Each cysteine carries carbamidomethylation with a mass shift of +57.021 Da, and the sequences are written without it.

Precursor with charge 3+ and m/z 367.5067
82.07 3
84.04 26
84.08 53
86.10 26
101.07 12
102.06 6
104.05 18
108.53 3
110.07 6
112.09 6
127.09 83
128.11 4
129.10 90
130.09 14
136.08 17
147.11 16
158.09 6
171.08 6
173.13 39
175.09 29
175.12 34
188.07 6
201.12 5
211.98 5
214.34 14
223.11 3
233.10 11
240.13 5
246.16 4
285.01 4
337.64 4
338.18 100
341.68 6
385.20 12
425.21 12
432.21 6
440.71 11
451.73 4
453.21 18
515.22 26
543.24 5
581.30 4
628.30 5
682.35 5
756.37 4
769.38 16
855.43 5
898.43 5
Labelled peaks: 175.12 -> y1 +R, 338.18 -> y2 +Y, 453.21 -> y3 +D, 581.30 -> y4 +K, 682.35 -> y5 +T, 341.68 -> y5²⁺, 769.38 -> y6 +S, 385.20 -> y6²⁺, 898.43 -> y7 +E, 158.09 -> y1-NH3, 440.71 -> y7-H2O²⁺, 175.09 -> a2, 432.21 -> int STKD, 84.04 -> imm. E-H2O, 84.08 -> imm. K-NH3, 102.06 -> imm. E, 104.05 -> imm. M, 112.09 -> imm. R-NH3, 136.08 -> imm. Y
Rank 1: AMESTKDYR [almost certain]
PTMs: none | Chemical formula: C45H73N13O17S | Error: +1.3 ppm | Share of listed intensity explained: 47% | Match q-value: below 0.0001

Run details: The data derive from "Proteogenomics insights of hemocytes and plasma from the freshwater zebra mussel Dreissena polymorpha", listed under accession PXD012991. Sample organism: Dreissena polymorpha. Proteins run briefly into SDS-PAGE, excised as a single band, trypsin digested; peptides analysed by LC-MS/MS on a Q Exactive HF. The digestion used trypsin.